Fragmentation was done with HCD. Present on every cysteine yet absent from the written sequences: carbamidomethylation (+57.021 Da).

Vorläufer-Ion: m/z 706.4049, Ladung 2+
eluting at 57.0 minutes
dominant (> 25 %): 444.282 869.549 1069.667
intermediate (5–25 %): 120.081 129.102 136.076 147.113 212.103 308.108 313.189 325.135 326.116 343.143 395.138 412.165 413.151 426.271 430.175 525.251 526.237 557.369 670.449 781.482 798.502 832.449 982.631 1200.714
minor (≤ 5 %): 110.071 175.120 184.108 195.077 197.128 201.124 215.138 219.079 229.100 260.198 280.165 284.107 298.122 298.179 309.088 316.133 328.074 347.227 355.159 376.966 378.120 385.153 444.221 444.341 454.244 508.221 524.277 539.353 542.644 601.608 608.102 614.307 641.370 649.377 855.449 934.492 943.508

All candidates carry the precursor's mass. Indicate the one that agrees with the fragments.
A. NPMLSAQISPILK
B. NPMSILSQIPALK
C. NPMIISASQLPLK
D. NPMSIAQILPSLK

D fits best.

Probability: 99%
Peaks accounted for: 444.282 y4, 869.549 y8, 1069.667 y10, 557.369 y5, 343.143 b3, 412.165 b4-H2O, 326.116 b3-NH3, 212.103 b2, 413.151 b4-NH3, 982.631 y9, 129.102 y1-H2O, 798.502 y7, 670.449 y6, 426.271 y4-H2O, 525.251 b5-H2O, 781.482 y7-NH3, 147.113 y1, 430.175 b4, 1200.714 y11, 325.135 b3-H2O, 526.237 b5-NH3, 313.189 internal-IAQ, 280.165 internal-LPS-H2O, 195.077 b2-NH3, 260.198 y2, 855.449 b8, 649.377 y12++, 201.124 internal-SI, 347.227 y3, 229.100 internal-PM, 316.133 internal-PMS, 184.108 a2, 614.307 b6, 298.179 internal-LPS, 539.353 y5-H2O, 298.122 internal-PMS-H2O, 219.079 internal-MS